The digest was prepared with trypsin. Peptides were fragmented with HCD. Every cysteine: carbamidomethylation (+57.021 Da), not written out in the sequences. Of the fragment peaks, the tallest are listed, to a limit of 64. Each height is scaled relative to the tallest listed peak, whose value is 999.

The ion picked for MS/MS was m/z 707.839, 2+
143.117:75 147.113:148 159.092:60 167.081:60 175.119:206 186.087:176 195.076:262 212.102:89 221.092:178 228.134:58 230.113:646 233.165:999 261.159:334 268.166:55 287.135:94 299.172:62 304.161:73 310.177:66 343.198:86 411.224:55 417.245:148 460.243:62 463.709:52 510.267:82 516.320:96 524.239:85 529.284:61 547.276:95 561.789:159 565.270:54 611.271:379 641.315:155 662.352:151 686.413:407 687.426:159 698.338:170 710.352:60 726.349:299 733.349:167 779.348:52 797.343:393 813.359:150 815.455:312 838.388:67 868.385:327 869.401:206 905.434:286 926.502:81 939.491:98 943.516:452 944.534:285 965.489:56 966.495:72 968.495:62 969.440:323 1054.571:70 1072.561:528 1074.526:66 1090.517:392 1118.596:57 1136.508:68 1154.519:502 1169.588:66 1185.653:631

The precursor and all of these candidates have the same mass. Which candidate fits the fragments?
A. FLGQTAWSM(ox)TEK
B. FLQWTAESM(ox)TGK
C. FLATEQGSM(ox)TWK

FLGQTAWSM(ox)TEK, labeled A. For the b and y ions, the match counts are 8 for A, 3 for B and 3 for C.

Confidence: almost certain
Assignments:
- 147.113: y1+
- 524.239: y4+
- 611.271: y5+
- 797.343: y6+
- 868.385: y7+
- 969.440: y8+
- 1154.519: y10+
- 261.159: b2+
- 460.243: y4-CH4SO+
- 547.276: y5-CH4SO+
- 733.349: y6-CH4SO+
- 779.348: y6-H2O+
- 905.434: y8-CH4SO+
- 1090.517: y10-CH4SO+
- 1136.508: y10-H2O+
- 529.284: b5-H2O+
- 233.165: a2+
- 287.135: int GQT
- 299.172: int LGQ
- 159.092: imm. W
Further peaks fit a co-eluting peptide: TQLEQEGIVLER/2 at m/z 707.88, with y1+ 175.119, b2+ 230.113, y2+ 304.161, b3+ 343.198, y3+ 417.245, y8+ 943.516, y9+ 1072.561, y10+ 1185.653